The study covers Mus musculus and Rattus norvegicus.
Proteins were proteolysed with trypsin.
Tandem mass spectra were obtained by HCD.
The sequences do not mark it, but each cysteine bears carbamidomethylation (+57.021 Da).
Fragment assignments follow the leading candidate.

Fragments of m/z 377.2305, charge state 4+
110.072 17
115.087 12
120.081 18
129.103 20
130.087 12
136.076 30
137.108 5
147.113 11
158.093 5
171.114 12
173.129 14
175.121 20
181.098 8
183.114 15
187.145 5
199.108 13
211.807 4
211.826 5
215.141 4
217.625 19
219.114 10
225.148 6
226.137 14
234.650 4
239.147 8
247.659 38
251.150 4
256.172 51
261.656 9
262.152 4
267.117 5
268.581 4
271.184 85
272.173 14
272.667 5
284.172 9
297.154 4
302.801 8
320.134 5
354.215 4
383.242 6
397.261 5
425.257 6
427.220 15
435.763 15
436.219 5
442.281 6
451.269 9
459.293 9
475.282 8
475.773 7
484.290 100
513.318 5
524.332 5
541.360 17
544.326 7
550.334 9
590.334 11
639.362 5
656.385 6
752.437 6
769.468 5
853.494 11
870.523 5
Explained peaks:
y1 +R 175.121
y2 +P 272.173
y4 +IR 541.360
y4^2 271.184
y5 +D 656.385
y6 +I 769.468
y7 +T 870.523
y7^2 435.763
y8^2 +P 484.290
b2^2 +KK 129.103
b4^2 +NP 234.650
b8^3 284.172
y1-NH3 158.093
y4-NH3 524.332
y5-NH3 639.362
y6-NH3 752.437
y7-NH3 853.494
y8-H2O^2 475.282
y8-NH3^2 475.773
b3-NH3 354.215
b4-NH3 451.269
b4-NH3^2 226.137
b5-NH3^2 261.656
int. PT-CO 171.114
int. PT-H2O 181.098
int. TI-CO 187.145
int. PT 199.108
int. TI 215.141
int. PTID 427.220
Matches: {"KKNPAPTIDIRPR": "confident, 99%"}
Elemental formula: C66H116N22O18 | Theoretical neutral mass: 1504.8838 Da | Share of listed intensity explained: 53% | Bonds covered: 9 of 12 | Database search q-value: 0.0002 | Neutral mass: 1504.893 Da | Order not fixed by the main ion series: N3-P4, I10-R11